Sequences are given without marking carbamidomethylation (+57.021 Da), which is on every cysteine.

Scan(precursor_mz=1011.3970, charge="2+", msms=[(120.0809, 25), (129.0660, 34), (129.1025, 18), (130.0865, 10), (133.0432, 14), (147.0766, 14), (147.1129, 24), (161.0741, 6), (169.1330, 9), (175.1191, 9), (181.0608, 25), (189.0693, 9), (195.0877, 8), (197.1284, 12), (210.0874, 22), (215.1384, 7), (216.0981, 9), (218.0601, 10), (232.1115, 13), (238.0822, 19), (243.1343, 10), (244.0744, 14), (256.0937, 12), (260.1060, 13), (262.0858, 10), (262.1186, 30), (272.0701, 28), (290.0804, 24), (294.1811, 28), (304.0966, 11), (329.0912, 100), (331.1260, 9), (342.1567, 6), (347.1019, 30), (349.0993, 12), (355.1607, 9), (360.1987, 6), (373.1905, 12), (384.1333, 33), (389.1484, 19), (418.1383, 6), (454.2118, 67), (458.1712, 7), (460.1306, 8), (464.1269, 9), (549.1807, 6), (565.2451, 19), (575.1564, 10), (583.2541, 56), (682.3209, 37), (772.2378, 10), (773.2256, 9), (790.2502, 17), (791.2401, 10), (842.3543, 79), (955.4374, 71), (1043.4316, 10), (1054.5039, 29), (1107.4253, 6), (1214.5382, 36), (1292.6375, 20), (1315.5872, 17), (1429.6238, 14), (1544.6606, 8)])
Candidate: ECGMDNTCVLCVECFK
Confidence: 99%
Mods: only the fixed ones; Molecular formula: C80H128N22O29S5; Mass error: -1.3 ppm; Bonds covered: 14 of 15; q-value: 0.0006; Order not shown by the fragments: E1-C2
Peak identities:
mz,ion
147.11,y1
294.18,y2
454.21,y3
583.25,y4
682.32,y5
842.35,y6
955.44,y7
1054.50,y8
1214.54,y9
1315.59,y10
1429.62,y11
1544.66,y12
290.08,b2
347.10,b3
129.10,y1-H2O
130.09,y1-NH3
565.25,y4-H2O
272.07,b2-H2O
329.09,b3-H2O
460.13,b4-H2O
575.16,b5-H2O
790.25,b7-H2O
791.24,b7-NH3
262.09,a2
161.07,int. GM-CO
189.07,int. GM
216.10,int. NT
218.06,int. CG
232.11,int. CV-CO
260.11,int. CV
304.10,int. GMD
331.13,int. DNT
349.10,int. CGM
373.19,int. CVL
389.15,int. CVE
418.14,int. GMDN
464.13,int. CGMD
549.18,int. CVEC
120.08,immonium F
133.04,immonium C(cam)

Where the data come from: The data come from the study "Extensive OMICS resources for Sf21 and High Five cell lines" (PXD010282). The study covers Spodoptera frugiperda and Trichoplusia ni. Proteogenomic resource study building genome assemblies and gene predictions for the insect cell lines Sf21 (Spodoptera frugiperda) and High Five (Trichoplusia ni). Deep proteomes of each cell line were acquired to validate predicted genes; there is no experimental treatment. Recorded for this sample: strain: Sf21; material: cells; extract: tryptic peptides, high pH reversed-phase prefractionated; method: MaxQuant Andromeda peak list, HCD FTMS. The protease here was trypsin. Charge deconvolution was applied to those fragments whose charge was readable.